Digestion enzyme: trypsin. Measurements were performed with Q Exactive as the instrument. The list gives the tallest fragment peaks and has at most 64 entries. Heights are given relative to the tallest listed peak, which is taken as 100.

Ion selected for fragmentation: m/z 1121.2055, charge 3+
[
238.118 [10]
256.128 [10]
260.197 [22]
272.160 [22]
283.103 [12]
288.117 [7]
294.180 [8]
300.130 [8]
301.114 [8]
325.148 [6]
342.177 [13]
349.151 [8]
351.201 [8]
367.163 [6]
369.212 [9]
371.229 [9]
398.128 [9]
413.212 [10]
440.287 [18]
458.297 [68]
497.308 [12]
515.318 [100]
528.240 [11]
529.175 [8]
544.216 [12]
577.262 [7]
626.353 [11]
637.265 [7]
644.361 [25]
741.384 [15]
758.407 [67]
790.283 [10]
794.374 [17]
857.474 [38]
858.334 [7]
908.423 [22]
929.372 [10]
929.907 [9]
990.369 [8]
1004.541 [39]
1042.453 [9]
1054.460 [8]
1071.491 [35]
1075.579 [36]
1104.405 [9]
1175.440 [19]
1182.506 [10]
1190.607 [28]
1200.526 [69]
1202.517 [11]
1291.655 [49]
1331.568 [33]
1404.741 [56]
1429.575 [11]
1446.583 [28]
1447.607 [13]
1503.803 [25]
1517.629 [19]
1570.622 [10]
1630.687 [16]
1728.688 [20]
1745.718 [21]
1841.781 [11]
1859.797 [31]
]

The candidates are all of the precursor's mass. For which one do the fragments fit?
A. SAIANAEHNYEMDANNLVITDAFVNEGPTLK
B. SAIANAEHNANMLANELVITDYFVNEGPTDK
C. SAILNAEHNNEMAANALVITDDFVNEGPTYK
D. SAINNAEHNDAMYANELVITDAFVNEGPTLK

It's A: SAIANAEHNYEMDANNLVITDAFVNEGPTLK.

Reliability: confident
Identified fragments:
238.12 internal GPT-H2O
256.13 internal GPT
260.20 y2
272.16 b3
288.12 internal TDA
300.13 internal ANN
301.11 internal DAN
342.18 internal NNL
369.21 internal GPTL
413.21 internal ANNL
440.29 y4-H2O
458.30 y4
497.31 y5-H2O
515.32 y5
544.22 internal EHNY
626.35 y6-H2O
644.36 y6
741.38 y7-NH3
758.41 y7
794.37 b8
857.47 y8
908.42 b9
929.91 b17²⁺
1004.54 y9
1054.46 b10-NH3
1071.49 b10
1075.58 y10
1182.51 b11-H2O
1190.61 y11
1200.53 b11
1291.66 y12
1331.57 b12
1404.74 y13
1429.58 b13-NH3
1446.58 b13
1503.80 y14
1517.63 b14
1728.69 b16-NH3
1745.72 b16
1841.78 b17-NH3